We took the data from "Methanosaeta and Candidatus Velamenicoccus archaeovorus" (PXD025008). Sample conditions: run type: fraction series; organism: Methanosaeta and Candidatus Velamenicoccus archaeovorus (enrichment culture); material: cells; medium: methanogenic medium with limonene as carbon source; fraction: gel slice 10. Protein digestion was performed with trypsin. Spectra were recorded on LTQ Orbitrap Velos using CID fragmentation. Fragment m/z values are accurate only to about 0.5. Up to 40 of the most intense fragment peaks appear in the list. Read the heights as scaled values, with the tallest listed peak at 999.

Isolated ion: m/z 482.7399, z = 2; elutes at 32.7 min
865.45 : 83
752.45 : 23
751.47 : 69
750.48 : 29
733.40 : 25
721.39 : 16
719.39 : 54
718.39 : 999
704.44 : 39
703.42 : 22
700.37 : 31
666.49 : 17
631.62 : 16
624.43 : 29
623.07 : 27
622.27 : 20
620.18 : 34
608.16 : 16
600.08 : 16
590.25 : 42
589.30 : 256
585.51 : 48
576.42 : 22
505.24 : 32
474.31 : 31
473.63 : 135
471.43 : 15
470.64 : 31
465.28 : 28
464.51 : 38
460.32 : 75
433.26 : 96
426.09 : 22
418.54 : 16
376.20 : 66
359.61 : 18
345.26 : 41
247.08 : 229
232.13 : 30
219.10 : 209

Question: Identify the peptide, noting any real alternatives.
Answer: VFEEDLGR
Confidence: 99%

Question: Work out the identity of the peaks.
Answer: 232.13 [y2], 345.26 [y3], 460.32 [y4], 589.30 [y5], 718.39 [y6], 865.45 [y7], 433.26 [y7++], 247.08 [b2], 376.20 [b3], 505.24 [b4], 620.18 [b5], 733.40 [b6], 700.37 [y6-H2O], 219.10 [a2], 473.63 [parent-H2O++], 590.25 [y5 M+1], 719.39 [y6 M+1]

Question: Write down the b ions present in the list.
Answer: b2, b3, b4, b5 and b6.

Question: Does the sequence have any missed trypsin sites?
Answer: There are none.

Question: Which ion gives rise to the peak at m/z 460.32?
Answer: The ion y4 gives the peak at m/z 460.32; it corresponds to the last 4 residues (DLGR), charge 1+.